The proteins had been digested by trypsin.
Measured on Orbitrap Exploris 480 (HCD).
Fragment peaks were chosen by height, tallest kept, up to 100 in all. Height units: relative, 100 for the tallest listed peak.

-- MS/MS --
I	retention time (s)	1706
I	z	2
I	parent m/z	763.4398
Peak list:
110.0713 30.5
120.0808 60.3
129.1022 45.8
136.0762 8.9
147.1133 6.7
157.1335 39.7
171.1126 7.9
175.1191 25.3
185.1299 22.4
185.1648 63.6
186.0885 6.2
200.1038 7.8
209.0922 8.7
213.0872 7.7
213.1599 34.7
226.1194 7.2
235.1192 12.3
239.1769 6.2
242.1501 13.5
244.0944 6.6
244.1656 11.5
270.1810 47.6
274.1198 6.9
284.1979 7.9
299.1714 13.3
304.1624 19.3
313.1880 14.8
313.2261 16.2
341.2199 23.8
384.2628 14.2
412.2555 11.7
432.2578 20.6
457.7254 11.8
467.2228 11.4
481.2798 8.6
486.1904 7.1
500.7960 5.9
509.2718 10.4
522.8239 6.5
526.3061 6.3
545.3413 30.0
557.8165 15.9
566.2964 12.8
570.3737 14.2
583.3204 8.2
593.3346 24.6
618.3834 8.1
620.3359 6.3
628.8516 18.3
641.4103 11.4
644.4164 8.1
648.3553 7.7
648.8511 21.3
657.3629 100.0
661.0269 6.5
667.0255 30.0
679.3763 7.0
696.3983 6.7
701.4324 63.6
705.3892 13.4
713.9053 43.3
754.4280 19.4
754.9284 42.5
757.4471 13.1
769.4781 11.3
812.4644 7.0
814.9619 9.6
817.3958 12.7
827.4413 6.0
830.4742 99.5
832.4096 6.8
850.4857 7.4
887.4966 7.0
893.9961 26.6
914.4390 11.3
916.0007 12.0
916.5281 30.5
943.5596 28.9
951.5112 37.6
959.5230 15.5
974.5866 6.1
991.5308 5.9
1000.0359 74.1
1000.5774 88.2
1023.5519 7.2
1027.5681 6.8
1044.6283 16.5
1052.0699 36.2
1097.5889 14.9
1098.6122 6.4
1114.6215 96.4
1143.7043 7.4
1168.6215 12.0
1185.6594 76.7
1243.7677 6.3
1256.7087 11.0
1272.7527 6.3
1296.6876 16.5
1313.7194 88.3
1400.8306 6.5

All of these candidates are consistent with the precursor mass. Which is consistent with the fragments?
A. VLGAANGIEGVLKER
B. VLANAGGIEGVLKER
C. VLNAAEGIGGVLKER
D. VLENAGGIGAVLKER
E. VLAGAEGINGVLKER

Choose A, VLGAANGIEGVLKER. Compare the matched b and y ions: 25 for A, 18 for B, 10 for C, 9 for D and 17 for E.

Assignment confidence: 99%
Peak identities:
171.1126	int(LG)
175.1191	y1
185.1648	a2
186.0885	int(AN)
200.1038	int(GAA)
213.1599	b2
242.1501	int(LGA)
270.1810	b3
304.1624	y2
313.1880	int(LGAA)
313.2261	a4
341.2199	b4
384.2628	a5
412.2555	b5
432.2578	y3
500.7960	y9²⁺
509.2718	b6-NH3
545.3413	y4
557.8165	y10²⁺
566.2964	b7-NH3
583.3204	b7
593.3346	y11²⁺
620.3359	y12-NH3²⁺
628.8516	y12²⁺
644.4164	y5
648.3553	y13-H2O²⁺
648.8511	y13-NH3²⁺
657.3629	y13²⁺
679.3763	b8-NH3
696.3983	b8
701.4324	y6
705.3892	y14-NH3²⁺
713.9053	y14²⁺
754.4280	parent-H2O²⁺
754.9284	parent-NH3²⁺
812.4644	y7-H2O
830.4742	y7
943.5596	y8
1000.5774	y9
1097.5889	y10-NH3
1114.6215	y10
1185.6594	y11
1256.7087	y12
1296.6876	y13-NH3
1313.7194	y13
Further peaks fit a co-eluting peptide: GSFPDSADLQEVKFQAPVKAR, 3+, precursor 764.07. Ions: y5 570.3737, y6 641.4103, y9 1044.6283, y10 1143.7043, y11 1272.7527